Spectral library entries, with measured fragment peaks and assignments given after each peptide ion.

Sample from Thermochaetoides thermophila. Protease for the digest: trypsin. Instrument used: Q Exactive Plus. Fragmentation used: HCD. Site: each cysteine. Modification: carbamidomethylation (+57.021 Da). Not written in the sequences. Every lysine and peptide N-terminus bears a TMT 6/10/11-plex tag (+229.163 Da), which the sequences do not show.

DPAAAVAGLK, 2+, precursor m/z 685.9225
```
1215.722 → 369
1213.716 → 341
1212.729 → 68
1151.650 → 49
1141.676 → 121
1026.649 → 881 <y9>
1013.584 → 37
995.572 → 127 <b9>
972.521 → 100
929.598 → 71 <y8>
882.487 → 139 <b8>
875.515 → 55
869.526 → 49
858.561 → 159 <y7>
844.460 → 210
825.465 → 156 <b7>
787.523 → 224 <y6>
754.429 → 275 <b6>
745.392 → 351
733.414 → 42
726.433 → 46 <a6>
716.487 → 228 <y5>
676.921 → 63 <prec-H2O^2>
671.465 → 397
655.360 → 313 <b5>
653.385 → 371
632.307 → 184
617.417 → 408 <y4>
604.368 → 99
584.322 → 208 <b4>
578.836 → 77
574.411 → 52
571.364 → 108
570.380 → 41
556.327 → 58 <a4>
546.380 → 314 <y3>
513.285 → 113 <b3>
503.265 → 39
489.359 → 83 <y2>
485.292 → 40 <a3>
475.342 → 157
473.328 → 42
458.281 → 49
456.338 → 60
422.733 → 37
376.274 → 497 <y1>
345.196 → 1000 <b1>
344.193 → 42
343.254 → 106
336.235 → 45
311.170 → 50 <PAAA internal>
273.212 → 125
248.180 → 286
240.133 → 45 <PAA internal>
230.170 → 568 <cleaved tag>
228.134 → 46 <VAG internal>
176.159 → 43
175.119 → 68
173.472 → 94
173.462 → 84
169.133 → 41
136.075 → 45
120.080 → 40
110.071 → 123
```
Estimated probability: 0.99

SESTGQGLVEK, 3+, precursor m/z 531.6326
```
989.508 → 172 <b8>
961.512 → 51 <a8>
876.424 → 859 <b7>
875.423 → 54
859.400 → 71 <b7-NH3>
858.412 → 32 <b7-H2O>
848.431 → 33 <a7>
819.403 → 173 <b6>
791.410 → 54 <a6>
774.491 → 144 <y5>
717.469 → 72 <y4>
708.370 → 55
691.345 → 169 <b5>
673.335 → 26 <b5-H2O>
666.366 → 30
656.010 → 141
655.676 → 35
634.323 → 228 <b4>
629.396 → 26
629.335 → 32
625.995 → 30
616.312 → 77 <b4-H2O>
606.329 → 38 <a4>
604.385 → 833 <y3>
603.383 → 34
598.305 → 43
558.328 → 27
553.299 → 106
533.275 → 89 <b3>
527.287 → 27
526.273 → 84
517.614 → 156
515.265 → 40 <b3-H2O>
510.616 → 333
509.782 → 162
505.317 → 1000 <y2>
504.941 → 151
504.315 → 40
499.320 → 384
496.281 → 323
495.947 → 26
490.606 → 31
487.306 → 90 <y2-H2O>
446.241 → 58 <b2>
438.715 → 200
430.203 → 37
429.754 → 86
429.710 → 51
421.197 → 28
376.274 → 415 <y1>
354.689 → 30
337.170 → 85
308.659 → 36
302.696 → 39 <y3^2>
299.654 → 67
248.180 → 77
244.092 → 32
230.169 → 155 <cleaved tag>
201.123 → 28
186.087 → 78 <GQ internal>
175.118 → 56
173.468 → 27
143.117 → 46
110.071 → 30
```
Estimated probability: 0.99

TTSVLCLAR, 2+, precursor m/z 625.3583
```
1095.590 → 1000
1094.589 → 650
1092.580 → 917
1092.440 → 354
1091.579 → 410
1091.437 → 284
1090.453 → 92
1078.562 → 59
1077.576 → 80
1075.581 → 188
1074.564 → 49
1050.561 → 56
1020.544 → 258
1019.402 → 77
1004.560 → 192 <b7>
1003.412 → 66
919.502 → 323 <y8>
913.549 → 54
891.479 → 428 <b6>
863.480 → 52 <a6>
856.344 → 110
843.389 → 345
818.455 → 183 <y7>
800.468 → 161
731.450 → 439 <b5>
728.362 → 54
632.349 → 74 <y5>
618.365 → 362 <b4>
616.353 → 212 <prec-H2O^2>
603.346 → 266
593.332 → 171
590.368 → 58 <a4>
581.294 → 153
579.853 → 137
520.295 → 48
519.300 → 115 <b3>
446.243 → 56
432.264 → 62 <b2>
406.185 → 354
400.738 → 100
393.233 → 109
376.275 → 53
366.228 → 72
365.238 → 105
342.212 → 60 <y3-NH3>
331.217 → 151 <b1>
329.237 → 82
303.222 → 71 <a1>
287.190 → 52
274.121 → 64
248.180 → 102
246.155 → 79 <y2>
230.169 → 715 <cleaved tag>
229.129 → 100 <y2-NH3>
188.159 → 54
186.152 → 56
175.118 → 613 <y1>
173.473 → 64
173.464 → 175
173.149 → 50
158.092 → 136 <y1-NH3>
133.043 → 197 <imm(C(cam))>
120.080 → 69
112.087 → 64 <imm(R-NH3)>
```
Estimated probability: 0.99

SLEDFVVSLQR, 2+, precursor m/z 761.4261
```
1366.727 → 799
1365.722 → 605
1364.721 → 526
1363.719 → 93
1347.717 → 162
1346.706 → 54
1292.684 → 282
1219.678 → 57 <b9>
1205.650 → 252 <y10>
1201.667 → 114 <b9-H2O>
1106.590 → 244 <b8>
1092.566 → 274 <y9>
1088.582 → 184 <b8-H2O>
1019.560 → 384 <b7>
963.524 → 306 <y8>
946.498 → 40 <y8-NH3>
920.491 → 754 <b6>
892.498 → 77 <a6>
848.497 → 935 <y7>
821.423 → 687 <b5>
793.432 → 52 <a5>
752.421 → 437 <prec-H2O^2>
746.420 → 103
740.415 → 45
701.429 → 114 <y6>
674.354 → 1000 <b4>
673.355 → 39
602.363 → 153 <y5>
585.336 → 35 <y5-NH3>
577.340 → 33
559.328 → 240 <b3>
553.798 → 36
544.795 → 58
531.332 → 55 <a3>
503.292 → 129 <y4>
486.267 → 74 <y4-NH3>
469.239 → 54
460.749 → 112
447.310 → 38
430.285 → 156 <b2>
416.260 → 50 <y3>
411.215 → 44
402.290 → 88 <a2>
399.234 → 81 <y3-NH3>
382.207 → 41
376.275 → 35
329.181 → 36 <SLQ internal>
317.201 → 290 <b1>
303.177 → 61 <y2>
289.207 → 93 <a1>
286.150 → 235 <y2-NH3>
269.124 → 59
268.140 → 69
242.150 → 51 <LQ internal>
230.170 → 414 <cleaved tag>
201.123 → 37 <SL internal>
186.153 → 35
175.119 → 483 <y1>
173.467 → 91
173.149 → 51
173.128 → 41 <SL-CO internal>
158.092 → 50 <y1-NH3>
120.081 → 91 <imm(F)>
112.087 → 36 <imm(R-NH3)>
```
Estimated probability: 0.99